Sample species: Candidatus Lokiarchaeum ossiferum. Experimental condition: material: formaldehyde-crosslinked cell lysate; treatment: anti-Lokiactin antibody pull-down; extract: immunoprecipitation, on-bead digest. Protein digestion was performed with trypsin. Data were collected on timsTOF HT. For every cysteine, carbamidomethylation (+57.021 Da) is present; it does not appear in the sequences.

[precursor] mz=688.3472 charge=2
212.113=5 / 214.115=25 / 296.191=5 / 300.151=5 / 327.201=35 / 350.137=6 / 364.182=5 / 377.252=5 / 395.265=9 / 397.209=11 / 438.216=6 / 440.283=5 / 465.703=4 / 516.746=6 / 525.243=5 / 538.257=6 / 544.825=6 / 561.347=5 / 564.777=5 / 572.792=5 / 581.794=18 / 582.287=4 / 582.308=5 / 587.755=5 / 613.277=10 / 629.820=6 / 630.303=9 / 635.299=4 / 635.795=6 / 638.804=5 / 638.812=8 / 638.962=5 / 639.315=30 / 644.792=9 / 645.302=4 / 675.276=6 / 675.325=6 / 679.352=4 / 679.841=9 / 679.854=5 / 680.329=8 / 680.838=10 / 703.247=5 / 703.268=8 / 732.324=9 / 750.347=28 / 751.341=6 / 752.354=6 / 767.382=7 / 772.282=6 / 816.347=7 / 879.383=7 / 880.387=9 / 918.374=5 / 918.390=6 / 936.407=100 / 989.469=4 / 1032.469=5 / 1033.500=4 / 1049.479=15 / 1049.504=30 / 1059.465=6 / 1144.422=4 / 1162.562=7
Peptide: VNLIGEHTDYSK (0.99)
Calculated monoisotopic mass: 1374.6779 Da | Error: +1.4 ppm | Backbone bonds with an ion: 8 of 11 | Organism: Candidatus Lokiarchaeum | Neutral mass: 1374.680 Da
Peak annotations:
* 397.209 = y3
* 613.277 = y5
* 750.347 = y6
* 879.383 = y7
* 936.407 = y8
* 1049.479 = y9
* 525.243 = y9 2+
* 1162.562 = y10
* 581.794 = y10 2+
* 638.812 = y11 2+
* 214.115 = b2
* 327.201 = b3
* 440.283 = b4
* 732.324 = y6-H2O
* 918.390 = y8-H2O
* 1032.469 = y9-NH3
* 572.792 = y10-H2O 2+
* 630.303 = y11-NH3 2+
* 679.352 = parent-H2O 2+
* 679.841 = parent-NH3 2+
* 300.151 = int(IGE)
* 679.854 = parent-H2O 2+ M+1